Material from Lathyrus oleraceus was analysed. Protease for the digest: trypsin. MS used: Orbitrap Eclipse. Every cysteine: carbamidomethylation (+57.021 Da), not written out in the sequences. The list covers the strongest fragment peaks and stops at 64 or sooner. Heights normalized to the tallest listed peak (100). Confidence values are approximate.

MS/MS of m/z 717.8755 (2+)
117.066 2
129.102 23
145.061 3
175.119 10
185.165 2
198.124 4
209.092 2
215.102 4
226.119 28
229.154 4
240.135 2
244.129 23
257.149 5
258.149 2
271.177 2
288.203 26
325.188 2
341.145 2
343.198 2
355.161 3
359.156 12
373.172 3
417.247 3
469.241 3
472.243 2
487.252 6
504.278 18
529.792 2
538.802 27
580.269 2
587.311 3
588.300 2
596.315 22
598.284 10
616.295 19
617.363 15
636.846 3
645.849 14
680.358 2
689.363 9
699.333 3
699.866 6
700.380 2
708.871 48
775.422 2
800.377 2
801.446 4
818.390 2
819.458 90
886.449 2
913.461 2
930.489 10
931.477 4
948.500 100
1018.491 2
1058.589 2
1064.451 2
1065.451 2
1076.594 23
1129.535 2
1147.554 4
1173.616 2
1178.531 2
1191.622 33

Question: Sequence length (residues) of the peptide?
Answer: 13 residues.

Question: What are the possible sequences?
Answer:
  GSVDKETTLSELR - 0.99

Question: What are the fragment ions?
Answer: 117.066 a2, 145.061 b2, 175.119 y1, 215.102 internal-VD, 226.119 b3-H2O, 244.129 b3, 271.177 y2-NH3, 288.203 y2, 341.145 b4-H2O, 343.198 internal-VDK, 355.161 internal-DKE-H2O, 359.156 b4, 373.172 internal-DKE, 417.247 y3, 469.241 b5-H2O, 472.243 internal-VDKE, 487.252 b5, 504.278 y4, 529.792 y9-H2O++, 538.802 y9++, 587.311 y10-H2O++, 588.300 a6, 596.315 y10++, 598.284 b6-H2O, 616.295 b6, 617.363 y5, 636.846 y11-H2O++, 645.849 y11++, 680.358 y12-H2O++, 689.363 y12++, 699.333 b7-H2O, 708.871 parent-H2O++, 800.377 b8-H2O, 801.446 y7-H2O, 818.390 b8, 819.458 y7, 913.461 b9-H2O, 930.489 y8-H2O, 931.477 b9, 948.500 y8, 1058.589 y9-H2O, 1076.594 y9, 1129.535 b11-H2O, 1147.554 b11, 1173.616 y10-H2O, 1191.622 y10